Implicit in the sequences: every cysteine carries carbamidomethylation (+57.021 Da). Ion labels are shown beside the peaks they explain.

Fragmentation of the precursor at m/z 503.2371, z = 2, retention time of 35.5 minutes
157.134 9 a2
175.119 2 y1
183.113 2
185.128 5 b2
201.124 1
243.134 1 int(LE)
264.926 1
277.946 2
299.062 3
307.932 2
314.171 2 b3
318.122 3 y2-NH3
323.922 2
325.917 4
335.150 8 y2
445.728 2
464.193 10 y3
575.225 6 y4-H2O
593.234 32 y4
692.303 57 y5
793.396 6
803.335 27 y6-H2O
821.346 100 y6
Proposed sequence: ALEVEECR (confidence 0.99)
Modifications: only the fixed ones; Molecular formula: C40H68N12O16S; Mass error: -0.0 ppm; Bond coverage: 6 of 7; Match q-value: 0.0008; Species: Homo sapiens; Observed mass: 1004.460 Da; Residues the ladder does not order: A1-L2

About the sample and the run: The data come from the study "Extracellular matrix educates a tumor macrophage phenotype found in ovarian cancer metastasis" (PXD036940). In terms of species, the sample is from Homo sapiens. The sample: clinical group: ovarian cancer metastasis; extract: ECM enrichment, urea solubilization, trypsin digest. Proteolysis: trypsin. The data come from Q Exactive.